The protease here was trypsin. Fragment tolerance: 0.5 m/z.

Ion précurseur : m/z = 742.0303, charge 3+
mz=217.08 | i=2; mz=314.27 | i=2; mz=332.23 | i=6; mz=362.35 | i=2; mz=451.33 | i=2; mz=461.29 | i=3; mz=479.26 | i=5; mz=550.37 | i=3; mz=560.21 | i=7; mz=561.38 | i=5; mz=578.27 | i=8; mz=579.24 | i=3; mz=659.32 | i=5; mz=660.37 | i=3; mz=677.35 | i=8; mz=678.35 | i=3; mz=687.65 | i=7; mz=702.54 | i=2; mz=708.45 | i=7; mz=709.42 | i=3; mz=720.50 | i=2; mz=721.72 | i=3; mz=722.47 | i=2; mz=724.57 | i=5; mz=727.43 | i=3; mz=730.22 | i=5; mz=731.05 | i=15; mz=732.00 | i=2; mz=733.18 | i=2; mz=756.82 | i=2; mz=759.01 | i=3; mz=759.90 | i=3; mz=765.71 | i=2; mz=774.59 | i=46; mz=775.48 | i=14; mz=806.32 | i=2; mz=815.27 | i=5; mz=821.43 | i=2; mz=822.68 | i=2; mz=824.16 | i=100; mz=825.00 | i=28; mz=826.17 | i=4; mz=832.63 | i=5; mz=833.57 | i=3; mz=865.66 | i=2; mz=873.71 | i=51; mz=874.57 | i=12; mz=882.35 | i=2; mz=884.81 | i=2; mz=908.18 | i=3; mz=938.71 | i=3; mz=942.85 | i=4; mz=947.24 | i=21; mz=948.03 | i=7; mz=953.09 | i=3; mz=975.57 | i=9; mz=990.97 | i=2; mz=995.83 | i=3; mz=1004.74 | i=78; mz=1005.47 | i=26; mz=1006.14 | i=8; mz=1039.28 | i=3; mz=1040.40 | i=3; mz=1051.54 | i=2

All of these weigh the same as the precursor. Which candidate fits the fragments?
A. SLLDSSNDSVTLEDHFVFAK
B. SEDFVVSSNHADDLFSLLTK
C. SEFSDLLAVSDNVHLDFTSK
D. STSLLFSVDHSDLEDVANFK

Answer: B

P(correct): 99%
Marked peaks:
* 217.08 = b2
* 332.23 = b3
* 461.29 = b4-H2O
* 479.26 = b4
* 578.27 = b5
* 579.24 = b5 isotope
* 659.32 = b6-H2O
* 677.35 = b6
* 708.45 = y6
* 709.42 = y6 isotope
* 731.05 = y13++
* 759.01 = b14++
* 774.59 = y14++
* 824.16 = y15++
* 873.71 = y16++
* 947.24 = y17++
* 1004.74 = y18++
* 1051.54 = y9